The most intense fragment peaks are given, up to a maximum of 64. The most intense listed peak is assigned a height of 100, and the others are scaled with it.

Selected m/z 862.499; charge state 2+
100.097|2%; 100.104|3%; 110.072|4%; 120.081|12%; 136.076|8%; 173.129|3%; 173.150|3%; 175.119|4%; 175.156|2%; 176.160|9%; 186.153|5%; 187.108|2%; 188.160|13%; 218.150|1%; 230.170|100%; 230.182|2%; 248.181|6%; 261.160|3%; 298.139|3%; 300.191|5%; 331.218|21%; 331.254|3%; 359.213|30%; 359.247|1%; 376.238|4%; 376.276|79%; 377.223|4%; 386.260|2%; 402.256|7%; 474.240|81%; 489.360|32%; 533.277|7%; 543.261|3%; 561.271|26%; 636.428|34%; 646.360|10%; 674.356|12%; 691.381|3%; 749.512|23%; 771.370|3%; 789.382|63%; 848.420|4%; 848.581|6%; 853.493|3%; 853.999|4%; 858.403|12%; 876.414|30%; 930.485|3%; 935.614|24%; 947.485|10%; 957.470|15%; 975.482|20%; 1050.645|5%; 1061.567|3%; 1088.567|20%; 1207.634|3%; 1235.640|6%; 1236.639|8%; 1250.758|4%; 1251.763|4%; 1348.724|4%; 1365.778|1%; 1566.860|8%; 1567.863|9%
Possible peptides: {"[+229.1629]-EDSLDSVLFLK[+229.1629]": "99%"}
Modifications: a TMT 6/10/11-plex tag on the N-terminus and a TMT 6/10/11-plex tag on K11
Calculated mass: 1722.9809 Da
Share of listed intensity explained: 87%
Cleavages seen: 10 of 10
Observed mass: 1722.983 Da
Stretches of unproven order: none
Assignments: intact tag (230.170), b2 (474.240), y1 (376.276), b5 (789.382), y3 (636.428), y2 (489.360), b6 (876.414), b1 (359.213), b3 (561.271), y6 (935.614), y4 (749.512), a1 (331.218), b7 (975.482), b8 (1088.567), b7-H2O (957.470), b6-H2O (858.403), immonium F (120.081), b4 (674.356), a7 (947.485), a4 (646.360), b9 M+1 (1236.639), a3 (533.277), b9 (1235.640), y5 (848.581), y7 (1050.645), int SVL (300.191), parent-H2O++ M+1 (853.999), y9 M+1 (1251.763), y9 (1250.758), b10 (1348.724), a6 (848.420), b3-H2O (543.261), b5-H2O (771.370), int LF (261.160), parent-H2O++ (853.493), a9 (1207.634), int SV (187.108), y1-NH3 (359.247), y10 (1365.778)

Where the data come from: Taxonomy: Mus musculus. Sample details: strain: C57BL/6 background; material: tibialis anterior muscle; health: mixed: healthy and Duchenne muscular dystrophy models; time: 16 weeks of age; multiplexed genotypes: wild type, mdx, mdx52 (3 mice each); fraction: IEF fraction 14. Protease for the digest: trypsin. The instrument was Q Exactive, and the fragmentation method was HCD.